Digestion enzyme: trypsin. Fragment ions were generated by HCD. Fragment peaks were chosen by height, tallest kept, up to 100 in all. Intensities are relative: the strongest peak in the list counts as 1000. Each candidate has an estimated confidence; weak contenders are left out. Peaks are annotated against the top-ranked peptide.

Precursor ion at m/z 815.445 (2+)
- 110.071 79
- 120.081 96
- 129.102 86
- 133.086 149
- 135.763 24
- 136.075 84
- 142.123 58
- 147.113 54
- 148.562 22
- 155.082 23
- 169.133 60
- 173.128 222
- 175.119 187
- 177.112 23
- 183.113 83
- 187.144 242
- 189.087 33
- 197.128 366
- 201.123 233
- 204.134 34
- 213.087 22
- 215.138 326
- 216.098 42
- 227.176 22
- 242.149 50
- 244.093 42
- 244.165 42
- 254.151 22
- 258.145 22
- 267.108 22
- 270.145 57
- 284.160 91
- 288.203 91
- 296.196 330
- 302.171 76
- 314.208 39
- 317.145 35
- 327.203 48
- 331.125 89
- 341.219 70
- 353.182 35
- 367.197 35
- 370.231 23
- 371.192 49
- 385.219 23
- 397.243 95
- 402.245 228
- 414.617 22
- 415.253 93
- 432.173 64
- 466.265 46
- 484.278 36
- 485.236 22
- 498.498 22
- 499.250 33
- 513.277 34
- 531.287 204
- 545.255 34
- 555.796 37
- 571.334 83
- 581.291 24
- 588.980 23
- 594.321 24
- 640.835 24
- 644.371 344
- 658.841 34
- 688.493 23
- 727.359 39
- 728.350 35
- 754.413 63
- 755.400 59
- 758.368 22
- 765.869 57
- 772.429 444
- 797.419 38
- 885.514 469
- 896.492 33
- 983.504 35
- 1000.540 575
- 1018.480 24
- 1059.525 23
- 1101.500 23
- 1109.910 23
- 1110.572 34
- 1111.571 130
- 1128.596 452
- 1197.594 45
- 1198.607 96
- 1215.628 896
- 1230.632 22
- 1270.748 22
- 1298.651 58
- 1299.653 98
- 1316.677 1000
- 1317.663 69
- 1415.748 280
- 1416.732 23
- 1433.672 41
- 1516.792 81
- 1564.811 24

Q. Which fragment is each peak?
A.
y(1)	175.12
y(2)	288.20
y(3)	402.25
y(4)	531.29
y(5)	644.37
y(6)	772.43
y(7)	885.51
y(8)	1000.54
y(9)	1128.60
y(10)	1215.63
y(11)	1316.68
y(11)(2+)	658.84
y(12)	1415.75
y(13)	1516.79
b(2)	215.14
b(3)	314.21
b(4)	415.25
y(3)-17	385.22
y(4)-18	513.28
y(6)-18	754.41
y(6)-17	755.40
y(8)-17	983.50
y(9)-17	1111.57
y(9)-18(2+)	555.80
y(10)-17	1198.61
y(11)-17	1299.65
b(2)-18	197.13
b(3)-18	296.20
b(4)-18	397.24
b(5)-18	484.28
b(7)-18	727.36
b(7)-17	728.35
a(2)	187.14
TV-28 internal	173.13
TV-18 internal	183.11
TS internal	189.09
TV internal	201.12
SQ internal	216.10
LQ internal	242.15
QN[Deamidated] internal	244.09
TVT-18 internal	284.16
TVT internal	302.17
TSQ internal	317.15
SQN[Deamidated] internal	331.13
QLE-18 internal	353.18
QLE internal	371.19
TSQN[Deamidated] internal	432.17
QN[Deamidated]LQ internal	485.24

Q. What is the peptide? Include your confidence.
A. LTVTSQN[Deamidated]LQLENLR (0.99)